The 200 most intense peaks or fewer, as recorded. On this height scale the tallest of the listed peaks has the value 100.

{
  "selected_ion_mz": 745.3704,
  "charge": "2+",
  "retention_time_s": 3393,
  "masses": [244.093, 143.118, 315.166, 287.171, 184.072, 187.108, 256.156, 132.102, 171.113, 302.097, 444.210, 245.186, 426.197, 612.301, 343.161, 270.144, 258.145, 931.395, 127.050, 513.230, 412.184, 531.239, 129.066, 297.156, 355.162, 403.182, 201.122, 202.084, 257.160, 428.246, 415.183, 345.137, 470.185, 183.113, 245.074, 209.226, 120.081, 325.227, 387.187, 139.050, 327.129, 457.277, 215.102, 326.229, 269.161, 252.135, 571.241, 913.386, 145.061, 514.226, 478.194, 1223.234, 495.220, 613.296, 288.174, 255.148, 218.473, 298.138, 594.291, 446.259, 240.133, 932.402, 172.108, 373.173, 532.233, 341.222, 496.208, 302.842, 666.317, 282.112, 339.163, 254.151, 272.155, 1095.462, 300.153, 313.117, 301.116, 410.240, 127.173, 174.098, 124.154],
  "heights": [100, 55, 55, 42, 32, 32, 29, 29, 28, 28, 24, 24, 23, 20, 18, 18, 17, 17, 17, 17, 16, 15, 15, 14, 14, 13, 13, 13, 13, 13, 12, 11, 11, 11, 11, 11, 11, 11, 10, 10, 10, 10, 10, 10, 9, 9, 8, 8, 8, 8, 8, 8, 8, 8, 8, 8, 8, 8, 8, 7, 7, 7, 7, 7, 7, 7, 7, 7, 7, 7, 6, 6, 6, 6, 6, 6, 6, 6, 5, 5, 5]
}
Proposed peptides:
1) AGDVTSVDEGIGSGLL (almost certain, 99%)
Error: -3.0 ppm; Explained intensity: 45%; Bonds covered: 9 of 15; Order taken from the database: A1-G2, V7-G10, G12-G14
Labelled peaks: 132.10 = y1 +L; 245.19 = y2 +L; 446.26 = y5 +GSG; 129.07 = b2 +AG; 244.09 = b3 +D; 343.16 = b4 +V; 444.21 = b5 +T; 531.24 = b6 +S; 931.40 = b10; 428.25 = y5-H2O; 426.20 = b5-H2O; 513.23 = b6-H2O; 612.30 = b7-H2O; 913.39 = b10-H2O; 315.17 = a4; 184.07 = GSG-H2O internal; 202.08 = GSG internal; 240.13 = IGS-H2O internal; 258.15 = IGS internal; 300.15 = EGI internal; 302.10 = DEG internal; 373.17 = GDVT internal; 403.18 = DVTS internal; 415.18 = DEGI internal; 932.40 = b10 isotope

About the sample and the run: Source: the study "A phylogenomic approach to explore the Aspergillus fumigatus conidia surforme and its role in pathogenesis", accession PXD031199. Experimental condition: material: conidial surface peptides (trypsin shaving); medium: potato dextrose agar. The peptides come from proteins digested with trypsin. The peptides were measured on Q Exactive HF.